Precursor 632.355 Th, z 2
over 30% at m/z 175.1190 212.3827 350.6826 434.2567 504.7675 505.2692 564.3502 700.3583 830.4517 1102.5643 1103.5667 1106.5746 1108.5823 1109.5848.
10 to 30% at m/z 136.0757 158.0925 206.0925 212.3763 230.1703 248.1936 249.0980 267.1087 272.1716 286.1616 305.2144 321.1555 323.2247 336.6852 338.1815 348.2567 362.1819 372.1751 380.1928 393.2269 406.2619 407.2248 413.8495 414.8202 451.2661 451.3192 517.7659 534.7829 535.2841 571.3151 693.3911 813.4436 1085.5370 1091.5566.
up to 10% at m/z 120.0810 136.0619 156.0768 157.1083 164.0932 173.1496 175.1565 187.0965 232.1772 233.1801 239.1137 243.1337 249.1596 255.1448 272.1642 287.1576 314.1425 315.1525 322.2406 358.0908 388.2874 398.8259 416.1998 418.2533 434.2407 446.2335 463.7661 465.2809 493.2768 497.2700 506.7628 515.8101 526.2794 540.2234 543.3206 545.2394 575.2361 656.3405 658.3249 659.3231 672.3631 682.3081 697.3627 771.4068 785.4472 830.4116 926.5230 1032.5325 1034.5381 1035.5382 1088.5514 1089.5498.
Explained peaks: {"175.1190": "y1 +R", "338.1815": "y2 +Y", "451.2661": "y3 +L", "564.3502": "y4 +L", "693.3911": "y5 +E", "830.4517": "y6 +H", "434.2567": "b1 +[TMTpro]-E", "571.3151": "b2 +H", "700.3583": "b3 +E", "813.4436": "b4 +L", "407.2248": "b4++", "926.5230": "b5 +L", "463.7661": "b5++", "157.1083": "y1-H2O", "158.0925": "y1-NH3", "321.1555": "y2-NH3", "434.2407": "y3-NH3", "406.2619": "a1", "543.3206": "a2", "672.3631": "a3", "785.4472": "a4", "362.1819": "int(HEL-H2O)", "380.1928": "int(HEL)", "493.2768": "int(HELL)", "136.0757": "immonium Y", "305.2144": "cleaved tag"}
Top candidate: [TMTpro]-EHELLYR
Confidence: 99%
Other contenders: none in contention
Calculated mass: 1262.6944 Da
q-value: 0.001
From protein: MTCL family member 3 (Mtcl3, A0ABK0L8H3)
Residues: 864-870
Organism: Rattus norvegicus
Observed mass: 1262.695 Da
Stretches of unproven order: none

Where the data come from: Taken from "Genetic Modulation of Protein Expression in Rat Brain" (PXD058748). Sample source (organism): Rattus norvegicus. Conditions of this sample: material: whole brain. Digestion was done with trypsin. Acquisition details: instrument Orbitrap Fusion, fragmentation HCD.